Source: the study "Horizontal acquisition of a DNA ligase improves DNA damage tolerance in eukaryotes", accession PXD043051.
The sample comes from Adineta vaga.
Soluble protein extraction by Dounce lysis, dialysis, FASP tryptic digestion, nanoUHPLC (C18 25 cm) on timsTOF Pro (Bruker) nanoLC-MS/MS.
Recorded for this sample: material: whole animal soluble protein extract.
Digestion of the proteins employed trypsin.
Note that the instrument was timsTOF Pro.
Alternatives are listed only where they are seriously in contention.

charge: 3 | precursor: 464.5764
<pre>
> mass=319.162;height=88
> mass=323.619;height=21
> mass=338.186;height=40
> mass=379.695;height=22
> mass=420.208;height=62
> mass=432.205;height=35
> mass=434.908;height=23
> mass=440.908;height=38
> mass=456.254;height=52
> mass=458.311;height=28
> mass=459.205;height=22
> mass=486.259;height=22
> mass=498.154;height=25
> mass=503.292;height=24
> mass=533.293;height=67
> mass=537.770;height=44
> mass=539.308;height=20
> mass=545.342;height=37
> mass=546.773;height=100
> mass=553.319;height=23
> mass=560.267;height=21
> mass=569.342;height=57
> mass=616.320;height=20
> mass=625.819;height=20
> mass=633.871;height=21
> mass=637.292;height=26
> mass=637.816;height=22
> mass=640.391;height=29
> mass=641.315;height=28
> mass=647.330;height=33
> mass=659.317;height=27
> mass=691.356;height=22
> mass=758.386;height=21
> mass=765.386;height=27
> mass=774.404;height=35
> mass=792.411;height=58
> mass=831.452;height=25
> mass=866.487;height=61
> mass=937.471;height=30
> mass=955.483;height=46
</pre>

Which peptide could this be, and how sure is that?
VTVHYTGTLTN[Deamidated]GK (prob. 95%)

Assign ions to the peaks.
319.162 (y3); 420.208 (y4); 533.293 (y5); 691.356 (y7); 792.411 (y8); 955.483 (y9); 546.773 (y10 2+); 758.386 (b7); 379.695 (b7 2+); 616.320 (y6-H2O); 774.404 (y8-H2O); 937.471 (y9-H2O); 537.770 (y10-H2O 2+); 637.816 (y12-H2O 2+)

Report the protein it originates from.
peptidylprolyl isomerase (EDS130_LOCUS16470, A0A814J3T2, Adineta ricciae), residues 24 to 36 (other genes whose proteins hold it: 1).

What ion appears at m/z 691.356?
mz=691.356; ion=y7; description=the last 7 residues (GTLTNGK), charge 1+

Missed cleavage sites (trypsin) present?
None.

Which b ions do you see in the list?
b7.